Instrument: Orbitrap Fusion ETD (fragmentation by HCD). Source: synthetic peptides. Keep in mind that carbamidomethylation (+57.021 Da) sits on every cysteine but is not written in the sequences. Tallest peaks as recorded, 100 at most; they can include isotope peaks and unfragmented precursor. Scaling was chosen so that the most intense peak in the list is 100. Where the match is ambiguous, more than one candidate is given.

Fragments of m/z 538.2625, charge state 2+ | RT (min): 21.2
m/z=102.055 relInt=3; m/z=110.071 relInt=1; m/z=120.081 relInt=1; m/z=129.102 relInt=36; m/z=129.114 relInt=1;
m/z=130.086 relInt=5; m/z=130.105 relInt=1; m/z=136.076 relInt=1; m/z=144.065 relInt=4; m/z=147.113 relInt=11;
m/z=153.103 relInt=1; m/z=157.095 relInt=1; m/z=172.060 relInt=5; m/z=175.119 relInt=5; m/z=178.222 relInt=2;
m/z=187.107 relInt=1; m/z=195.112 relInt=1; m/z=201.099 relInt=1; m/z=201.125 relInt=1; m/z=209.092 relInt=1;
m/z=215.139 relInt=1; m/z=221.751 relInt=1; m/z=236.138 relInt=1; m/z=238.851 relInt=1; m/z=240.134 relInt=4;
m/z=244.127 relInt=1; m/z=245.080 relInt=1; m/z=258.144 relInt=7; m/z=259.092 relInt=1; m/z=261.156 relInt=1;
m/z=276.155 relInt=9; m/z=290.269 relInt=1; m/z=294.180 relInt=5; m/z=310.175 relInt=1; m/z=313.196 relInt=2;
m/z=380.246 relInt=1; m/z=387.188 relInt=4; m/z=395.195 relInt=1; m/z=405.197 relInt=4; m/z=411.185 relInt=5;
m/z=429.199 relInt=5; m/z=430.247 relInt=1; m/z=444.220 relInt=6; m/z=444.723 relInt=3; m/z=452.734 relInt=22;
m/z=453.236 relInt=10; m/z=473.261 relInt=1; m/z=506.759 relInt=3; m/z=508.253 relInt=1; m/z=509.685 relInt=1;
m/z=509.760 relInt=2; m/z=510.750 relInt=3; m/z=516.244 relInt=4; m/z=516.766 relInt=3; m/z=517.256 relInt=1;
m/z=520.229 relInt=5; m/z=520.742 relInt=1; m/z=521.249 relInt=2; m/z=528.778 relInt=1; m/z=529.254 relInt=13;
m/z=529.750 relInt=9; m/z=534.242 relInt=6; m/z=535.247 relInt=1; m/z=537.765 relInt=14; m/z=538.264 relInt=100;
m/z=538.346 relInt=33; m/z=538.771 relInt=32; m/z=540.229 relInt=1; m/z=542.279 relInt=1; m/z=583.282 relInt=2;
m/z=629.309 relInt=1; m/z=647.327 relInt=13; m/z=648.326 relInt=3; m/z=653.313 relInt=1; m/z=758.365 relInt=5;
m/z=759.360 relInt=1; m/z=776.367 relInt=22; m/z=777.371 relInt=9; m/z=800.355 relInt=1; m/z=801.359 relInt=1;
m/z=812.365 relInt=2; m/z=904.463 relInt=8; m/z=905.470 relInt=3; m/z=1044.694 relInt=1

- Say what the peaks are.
  102.055: imm E | 129.102: y1-H2O | 130.086: y1-NH3 | 130.105: y1-H2O+i | 144.065: a1 | 147.113: y1 | 172.060: b1 | 258.144: y2-H2O | 259.092: EE internal | 276.155: y2 | 387.188: y3-H2O | 405.197: y3 | 411.185: b3-H2O | 429.199: b3 | 444.220: y7-NH3(2+) | 444.723: y7-NH3(2+)+i | 452.734: y7(2+) | 453.236: y7(2+)+i | 529.254: precursor-H2O(2+) | 534.242: y4 | 535.247: y4+i | 538.264: precursor(2+) | 542.279: b4 | 629.309: y5-H2O | 647.327: y5 | 648.326: y5+i | 653.313: b5-H2O | 758.365: y6-H2O | 776.367: y6 | 777.371: y6+i | 800.355: b6 | 801.359: b6+i | 904.463: y7 | 905.470: y7+i

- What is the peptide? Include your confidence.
  - (ac)-EKELEEEK: 0.90

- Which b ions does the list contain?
  b1, b3, b4 and b6.

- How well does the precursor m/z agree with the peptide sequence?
  The calculated value is m/z 538.2613, and the resulting error is +2.2 ppm.

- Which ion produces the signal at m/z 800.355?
  Assignment for m/z 800.355: b6, i.e. the first 6 residues (EKELEE), charge 1+.